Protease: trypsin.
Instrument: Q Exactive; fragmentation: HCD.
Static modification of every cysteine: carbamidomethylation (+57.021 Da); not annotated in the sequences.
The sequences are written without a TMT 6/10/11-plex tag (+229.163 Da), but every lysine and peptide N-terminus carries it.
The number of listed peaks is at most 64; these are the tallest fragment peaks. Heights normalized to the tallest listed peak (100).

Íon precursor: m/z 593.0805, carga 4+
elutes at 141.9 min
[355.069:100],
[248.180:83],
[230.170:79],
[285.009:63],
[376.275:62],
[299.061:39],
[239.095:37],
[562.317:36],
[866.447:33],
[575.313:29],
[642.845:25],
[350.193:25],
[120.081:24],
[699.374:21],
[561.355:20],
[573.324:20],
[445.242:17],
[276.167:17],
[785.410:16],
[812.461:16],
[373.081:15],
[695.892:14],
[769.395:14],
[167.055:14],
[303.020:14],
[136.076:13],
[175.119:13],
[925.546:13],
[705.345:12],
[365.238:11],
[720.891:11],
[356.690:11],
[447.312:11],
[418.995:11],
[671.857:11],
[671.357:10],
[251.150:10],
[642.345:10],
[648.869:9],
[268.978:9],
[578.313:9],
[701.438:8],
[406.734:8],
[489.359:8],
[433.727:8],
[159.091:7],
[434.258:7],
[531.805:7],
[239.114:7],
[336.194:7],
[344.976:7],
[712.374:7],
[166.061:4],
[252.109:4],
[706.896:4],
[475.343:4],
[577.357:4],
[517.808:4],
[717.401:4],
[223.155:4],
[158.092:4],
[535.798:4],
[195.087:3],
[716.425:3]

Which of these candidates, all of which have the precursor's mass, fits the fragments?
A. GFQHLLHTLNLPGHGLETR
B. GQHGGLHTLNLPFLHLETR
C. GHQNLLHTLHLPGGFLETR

Choice A, GFQHLLHTLNLPGHGLETR. Count of matched b and y ions: 17 for A, 2 for B and 2 for C.

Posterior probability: 99%
Fragment ions: [(120.081, "Imm-F"), (158.092, "y(1)-NH3"), (175.119, "y(1)"), (230.170, "intact tag"), (252.109, "internal GHG"), (276.167, "y(2)"), (350.193, "b(4)²⁺"), (356.690, "y(6)²⁺"), (406.734, "b(5)²⁺"), (433.727, "y(8)²⁺"), (434.258, "b(2)"), (531.805, "b(7)²⁺"), (562.317, "b(3)"), (573.324, "b(8)-H2O²⁺"), (575.313, "y(5)"), (695.892, "b(10)²⁺"), (699.374, "b(4)"), (712.374, "y(6)"), (769.395, "y(7)"), (812.461, "b(5)"), (866.447, "y(8)"), (925.546, "b(6)")]